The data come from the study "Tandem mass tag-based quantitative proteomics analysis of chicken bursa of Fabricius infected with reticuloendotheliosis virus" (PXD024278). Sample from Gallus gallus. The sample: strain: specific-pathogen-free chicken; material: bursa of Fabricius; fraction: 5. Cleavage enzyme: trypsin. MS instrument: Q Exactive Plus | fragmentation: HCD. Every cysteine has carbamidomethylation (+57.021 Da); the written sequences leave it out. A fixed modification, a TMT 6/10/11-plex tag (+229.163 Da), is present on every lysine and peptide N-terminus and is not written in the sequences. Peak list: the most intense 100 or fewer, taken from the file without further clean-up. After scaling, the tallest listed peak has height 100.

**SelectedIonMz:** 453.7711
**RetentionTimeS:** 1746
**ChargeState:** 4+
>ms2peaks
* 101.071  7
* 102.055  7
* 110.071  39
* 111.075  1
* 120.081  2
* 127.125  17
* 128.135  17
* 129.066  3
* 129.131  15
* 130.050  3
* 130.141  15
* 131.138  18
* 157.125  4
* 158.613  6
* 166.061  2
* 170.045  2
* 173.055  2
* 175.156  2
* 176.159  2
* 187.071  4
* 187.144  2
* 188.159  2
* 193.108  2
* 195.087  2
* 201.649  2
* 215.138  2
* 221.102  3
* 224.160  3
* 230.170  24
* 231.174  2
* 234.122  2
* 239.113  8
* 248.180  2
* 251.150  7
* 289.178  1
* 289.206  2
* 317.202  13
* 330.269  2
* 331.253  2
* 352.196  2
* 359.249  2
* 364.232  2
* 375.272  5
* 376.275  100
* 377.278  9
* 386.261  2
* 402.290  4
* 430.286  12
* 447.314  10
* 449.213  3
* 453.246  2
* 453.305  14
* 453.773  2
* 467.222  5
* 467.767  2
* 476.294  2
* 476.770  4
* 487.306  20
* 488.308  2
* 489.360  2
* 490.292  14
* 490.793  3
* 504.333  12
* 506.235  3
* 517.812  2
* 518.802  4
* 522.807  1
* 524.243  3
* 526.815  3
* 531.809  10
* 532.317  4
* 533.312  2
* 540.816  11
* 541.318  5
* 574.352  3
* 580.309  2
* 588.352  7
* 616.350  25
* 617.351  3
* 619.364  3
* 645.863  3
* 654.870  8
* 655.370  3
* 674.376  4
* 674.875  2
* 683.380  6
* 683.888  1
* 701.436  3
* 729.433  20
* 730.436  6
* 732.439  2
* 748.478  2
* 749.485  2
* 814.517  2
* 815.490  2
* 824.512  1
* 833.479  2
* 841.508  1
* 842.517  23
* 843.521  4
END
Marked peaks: 376.275 y1 +K, 447.314 y2 +A, 224.160 y2++, 504.333 y3 +G, 619.364 y4 +N[Deamidated], 732.439 y5 +L, 317.202 b1 +S, 430.286 b2 +L, 487.306 b3 +G, 616.350 b4 +E, 729.433 b5 +L, 842.517 b6 +I, 490.292 b7++ +H, 540.816 b8++ +T, 654.870 b10++ +LN[Deamidated], 683.380 b11++ +G, 359.249 y1-NH3, 476.770 y7-H2O++, 533.312 y8-H2O++, 824.512 b6-H2O, 531.809 b8-H2O++, 588.352 b9-H2O++, 645.863 b10-H2O++, 674.376 b11-H2O++, 289.206 a1, 402.290 a2, 701.436 a5, 814.517 a6, 453.773 precursor++++, 101.071 int. GA-CO, 129.066 int. GA, 173.055 int. N[Deamidated]G, 187.071 int. GE, 187.144 int. TL-CO, 215.138 int. TL, 221.102 int. HT-H2O, 239.113 int. HT, 251.150 int. IH, 352.196 int. IHT, 364.232 int. LIH, 467.222 int. HTLN[Deamidated], 102.055 Imm-E, 110.071 Imm-H, 230.170 whole tag, 127.125 reporter ion, 128.135 reporter ion, 129.131 reporter ion, 130.141 reporter ion, 131.138 reporter ion, 111.075 Imm-H M+1, 231.174 whole tag M+1, 377.278 y1 M+1, 488.308 b3 M+1, 490.793 b7++ M+1, 541.318 b8++ M+1, 617.351 b4 M+1, 655.370 b10++ M+1, 674.875 b11-H2O++ M+1, 730.436 b5 M+1, 843.521 b6 M+1
Interpretation: SLGELIHTLN[Deamidated]GAK (99%)
Elemental formula: C75[13C]8H140N18[15N]2O24 | Precursor mass error: -0.3 ppm | Backbone bonds with an ion: 12 of 12 | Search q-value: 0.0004 | Protein: Triosephosphate isomerase (TPI1, P00940) | Species: Gallus gallus | Observed mass: 1811.055 Da